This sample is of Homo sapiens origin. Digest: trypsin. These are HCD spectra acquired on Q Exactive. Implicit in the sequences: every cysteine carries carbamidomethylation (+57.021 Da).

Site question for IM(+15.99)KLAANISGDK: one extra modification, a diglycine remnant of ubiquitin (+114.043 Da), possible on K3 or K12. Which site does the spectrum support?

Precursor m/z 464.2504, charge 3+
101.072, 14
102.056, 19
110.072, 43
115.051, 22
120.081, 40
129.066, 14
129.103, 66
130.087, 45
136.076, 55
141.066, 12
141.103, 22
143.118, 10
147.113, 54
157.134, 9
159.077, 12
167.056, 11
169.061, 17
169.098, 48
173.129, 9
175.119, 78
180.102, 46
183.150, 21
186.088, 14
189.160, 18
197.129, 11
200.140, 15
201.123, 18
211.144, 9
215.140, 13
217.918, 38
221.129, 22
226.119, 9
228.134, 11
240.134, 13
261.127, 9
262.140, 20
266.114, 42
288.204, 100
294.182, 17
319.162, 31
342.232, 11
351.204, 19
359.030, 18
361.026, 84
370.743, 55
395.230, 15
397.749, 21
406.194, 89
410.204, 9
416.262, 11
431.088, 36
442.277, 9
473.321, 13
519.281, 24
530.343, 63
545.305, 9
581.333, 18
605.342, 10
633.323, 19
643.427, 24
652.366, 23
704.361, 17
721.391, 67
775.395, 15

Ion(s) y1 at 147.113, y3 at 319.162 and y4 at 406.194: match for K3, no match for K12. site: K3 | peptide: IM(+15.99)K(+114.04)LAANISGDK.

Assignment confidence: secure
Identified fragments:
- y1-H2O, 129.103
- y1-NH3, 130.087
- y1, 147.113
- b2-CH4SO, 197.129
- b2, 261.127
- y2, 262.140
- y3, 319.162
- y4, 406.194
- y5, 519.281
- y6, 633.323
- y7, 704.361
- y8, 775.395